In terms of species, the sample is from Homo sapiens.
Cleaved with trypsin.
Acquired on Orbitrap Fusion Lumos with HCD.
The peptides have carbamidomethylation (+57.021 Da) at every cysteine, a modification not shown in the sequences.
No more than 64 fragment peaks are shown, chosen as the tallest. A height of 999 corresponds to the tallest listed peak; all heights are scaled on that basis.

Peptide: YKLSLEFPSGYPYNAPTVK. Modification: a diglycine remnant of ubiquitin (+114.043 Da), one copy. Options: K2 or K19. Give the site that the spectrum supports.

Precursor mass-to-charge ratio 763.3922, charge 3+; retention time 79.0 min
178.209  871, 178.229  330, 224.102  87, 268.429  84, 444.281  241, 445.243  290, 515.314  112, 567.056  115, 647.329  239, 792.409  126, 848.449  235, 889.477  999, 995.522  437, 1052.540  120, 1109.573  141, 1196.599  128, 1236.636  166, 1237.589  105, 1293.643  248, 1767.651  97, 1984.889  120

Answer: K2 (YK[+114.0429]LSLEFPSGYPYNAPTVK). Judged by y8++ at 445.243, y8 at 889.477 and b7 at 995.522, the fit is to K2 and not to K19.

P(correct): 99%
What each peak is:
y4	444.281
y8++	445.243
y5	515.314
y12++	647.329
y7	792.409
b6	848.449
y8	889.477
b7	995.522
y9	1052.540
y10	1109.573
y11	1196.599
b10	1236.636
y12	1293.643